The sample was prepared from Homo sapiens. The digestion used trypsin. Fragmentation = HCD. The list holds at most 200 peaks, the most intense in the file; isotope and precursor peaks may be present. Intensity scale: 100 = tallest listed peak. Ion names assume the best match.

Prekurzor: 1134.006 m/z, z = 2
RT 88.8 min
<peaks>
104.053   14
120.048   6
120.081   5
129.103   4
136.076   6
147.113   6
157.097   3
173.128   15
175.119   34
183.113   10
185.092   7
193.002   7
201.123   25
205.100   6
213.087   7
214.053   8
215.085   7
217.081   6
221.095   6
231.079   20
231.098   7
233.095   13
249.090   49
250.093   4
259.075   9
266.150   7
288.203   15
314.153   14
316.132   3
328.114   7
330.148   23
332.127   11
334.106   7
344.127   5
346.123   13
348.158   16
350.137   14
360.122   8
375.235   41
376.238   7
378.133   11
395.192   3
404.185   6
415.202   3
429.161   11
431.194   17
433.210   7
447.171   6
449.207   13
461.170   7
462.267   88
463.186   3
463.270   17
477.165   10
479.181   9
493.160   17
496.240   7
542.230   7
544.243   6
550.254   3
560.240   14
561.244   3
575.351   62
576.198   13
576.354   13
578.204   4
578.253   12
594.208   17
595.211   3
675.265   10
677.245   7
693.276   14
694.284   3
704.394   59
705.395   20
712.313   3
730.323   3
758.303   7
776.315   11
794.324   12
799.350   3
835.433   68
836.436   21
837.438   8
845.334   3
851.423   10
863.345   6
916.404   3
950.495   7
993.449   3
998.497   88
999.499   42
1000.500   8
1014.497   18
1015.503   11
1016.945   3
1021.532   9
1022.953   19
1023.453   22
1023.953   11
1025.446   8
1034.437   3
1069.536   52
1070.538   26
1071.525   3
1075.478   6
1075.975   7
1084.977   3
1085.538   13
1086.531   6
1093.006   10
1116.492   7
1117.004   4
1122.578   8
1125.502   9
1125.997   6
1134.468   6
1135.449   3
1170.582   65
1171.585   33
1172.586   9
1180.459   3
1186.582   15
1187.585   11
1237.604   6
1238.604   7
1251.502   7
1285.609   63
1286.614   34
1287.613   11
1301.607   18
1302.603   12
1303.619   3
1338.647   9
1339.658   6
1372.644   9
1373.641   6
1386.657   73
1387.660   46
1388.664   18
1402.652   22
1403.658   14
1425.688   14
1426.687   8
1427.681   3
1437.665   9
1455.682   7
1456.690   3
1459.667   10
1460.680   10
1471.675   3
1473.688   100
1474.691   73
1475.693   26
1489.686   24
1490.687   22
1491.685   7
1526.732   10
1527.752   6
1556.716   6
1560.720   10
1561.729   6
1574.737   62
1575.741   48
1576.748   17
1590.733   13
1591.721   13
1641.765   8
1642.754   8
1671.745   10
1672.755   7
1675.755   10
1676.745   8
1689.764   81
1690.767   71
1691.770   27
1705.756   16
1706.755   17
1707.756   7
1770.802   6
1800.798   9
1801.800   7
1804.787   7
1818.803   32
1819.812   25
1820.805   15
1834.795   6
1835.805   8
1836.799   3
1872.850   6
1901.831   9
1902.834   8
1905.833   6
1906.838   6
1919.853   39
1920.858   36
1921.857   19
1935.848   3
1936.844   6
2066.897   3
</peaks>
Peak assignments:
104.053,imm(M)
136.076,imm(Y)
173.128,a2
175.119,y1
183.113,b2-H2O
201.123,b2
213.087,int TE-H2O
217.081,int DT
221.095,int TM(+15.99)-CO
231.079,int TM(+15.99)-H2O
231.098,int TE
249.090,int TM(+15.99)
250.093,int TM(+15.99) iso1
288.203,y2
328.114,int TED-H2O
330.148,b3-H2O
332.127,int TM(+15.99)T-H2O
346.123,int TED
348.158,b3
350.137,int TM(+15.99)T
360.122,int M(+15.99)TE-H2O
375.235,y3
376.238,y3 iso1
378.133,int M(+15.99)TE
431.194,b4-H2O
447.171,int TEDT
449.207,b4
462.267,y4
463.270,y4 iso1
479.181,int TM(+15.99)TE
493.160,int M(+15.99)TED
550.254,a5
560.240,b5-H2O
561.244,b5-H2O iso1
575.351,y5
576.354,y5 iso1
578.253,b5
675.265,b6-H2O
693.276,b6
694.284,b6 iso1
704.394,y6
705.395,y6 iso1
730.323,b7-CH4SO
776.315,b7-H2O
794.324,b7
835.433,y7
836.436,y7 iso1
837.438,y7 iso2
863.345,b8-H2O
998.497,y8
999.499,y8 iso1
1000.500,y8 iso2
1069.536,y9
1070.538,y9 iso1
1125.502,parent-NH3 2+
1125.997,parent-NH3 2+ iso1
1170.582,y10
1171.585,y10 iso1
1172.586,y10 iso2
1180.459,b11-H2O
1251.502,b12-H2O
1285.609,y11
1286.614,y11 iso1
1287.613,y11 iso2
1386.657,y12
1387.660,y12 iso1
1388.664,y12 iso2
1455.682,y13-H2O
1456.690,y13-H2O iso1
1473.688,y13
1474.691,y13 iso1
1475.693,y13 iso2
1556.716,y14-H2O
1574.737,y14
1575.741,y14 iso1
1576.748,y14 iso2
1671.745,y15-H2O
1672.755,y15-H2O iso1
1689.764,y15
1690.767,y15 iso1
1691.770,y15 iso2
1800.798,y16-H2O
1801.800,y16-H2O iso1
1818.803,y16
1819.812,y16 iso1
1820.805,y16 iso2
1901.831,y17-H2O
1902.834,y17-H2O iso1
1919.853,y17
1920.858,y17 iso1
1921.857,y17 iso2
2066.897,y18
Proposed peptides: {"VTM(+15.99)TEDTSTDTAYMELSSLR": 0.99}
Modifications: oxidation on M3 | Molecular formula: C92H151N23O39S2 | Intensity explained: 71% | From protein: Immunoglobulin heavy variable 1-24 (IGHV1-24, A0A0C4DH33) | Residues: 87-106 | Taxon: Homo sapiens | Observed mass: 2265.997 Da | Order taken from the database: V1-T2